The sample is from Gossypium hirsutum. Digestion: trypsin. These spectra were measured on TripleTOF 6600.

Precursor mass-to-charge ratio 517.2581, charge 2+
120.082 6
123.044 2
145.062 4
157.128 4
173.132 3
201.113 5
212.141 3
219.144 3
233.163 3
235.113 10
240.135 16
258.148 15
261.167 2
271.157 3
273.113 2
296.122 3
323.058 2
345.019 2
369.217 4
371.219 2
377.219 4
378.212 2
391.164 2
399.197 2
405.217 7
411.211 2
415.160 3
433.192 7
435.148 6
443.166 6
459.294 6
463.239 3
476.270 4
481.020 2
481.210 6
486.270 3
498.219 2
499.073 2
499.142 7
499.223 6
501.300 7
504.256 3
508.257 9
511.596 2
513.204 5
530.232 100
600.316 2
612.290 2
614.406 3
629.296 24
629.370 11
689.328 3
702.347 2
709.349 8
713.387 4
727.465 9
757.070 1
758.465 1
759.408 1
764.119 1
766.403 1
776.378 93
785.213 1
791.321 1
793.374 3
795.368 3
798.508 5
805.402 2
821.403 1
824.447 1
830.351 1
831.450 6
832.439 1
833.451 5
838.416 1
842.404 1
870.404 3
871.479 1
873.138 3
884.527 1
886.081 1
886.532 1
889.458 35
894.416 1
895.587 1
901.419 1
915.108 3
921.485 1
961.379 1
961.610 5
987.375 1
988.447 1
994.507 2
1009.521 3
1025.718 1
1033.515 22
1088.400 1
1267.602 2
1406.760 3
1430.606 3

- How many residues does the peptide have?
  It has 9 residues.

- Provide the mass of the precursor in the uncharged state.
  The neutral mass is 1032.502 Da, from (m/z − 1.00728) × 2.

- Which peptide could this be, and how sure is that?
  GSIFVPHYN
Confidence: 0.98

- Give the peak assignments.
  - 120.08: F immonium
- 145.06: b(2)
- 240.14: b(3)-H2O
- 258.15: b(3)
- 296.12: y(2)
- 377.22: a(4)
- 405.22: b(4)
- 486.27: b(5)-H2O
- 508.26: prec-H2O 2+
- 513.20: y(4)-NH3
- 530.23: y(4)
- 629.30: y(5)
- 776.38: y(6)
- 889.46: y(7)
- 1033.52: prec

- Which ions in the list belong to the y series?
  y2, y4, y5, y6 and y7.

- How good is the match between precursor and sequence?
  The m/z calculates to 517.2587, so the error is -1.2 ppm.